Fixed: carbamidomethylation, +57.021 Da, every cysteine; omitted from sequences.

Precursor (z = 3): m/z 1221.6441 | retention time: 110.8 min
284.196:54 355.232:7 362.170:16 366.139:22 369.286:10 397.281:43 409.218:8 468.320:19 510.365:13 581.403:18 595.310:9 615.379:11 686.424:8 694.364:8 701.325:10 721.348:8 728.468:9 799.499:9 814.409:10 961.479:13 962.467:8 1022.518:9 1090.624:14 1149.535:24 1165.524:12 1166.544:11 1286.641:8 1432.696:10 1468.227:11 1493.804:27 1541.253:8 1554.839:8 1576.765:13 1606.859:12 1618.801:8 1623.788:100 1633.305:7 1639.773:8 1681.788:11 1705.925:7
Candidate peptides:
* ALVLIAFAQYLQQCPFEDHVK[Trimethyl]LVNEVTEFAK (0.30)
Observed mass: 3661.910 Da
Annotation:
595.310	y5
694.364	y6
1432.696	y23²⁺
1468.227	y24²⁺
284.196	b3
397.281	b4
510.365	b5
581.403	b6
728.468	b7
799.499	b8
1090.624	b10
369.286	a4

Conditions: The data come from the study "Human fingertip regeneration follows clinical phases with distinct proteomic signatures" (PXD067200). The sample was obtained from Homo sapiens. Sample details: material: wound fluid; clinical group: fingertip amputation wound; treatment: silicone finger cap. Proteolysis: trypsin. MS used: Q Exactive HF.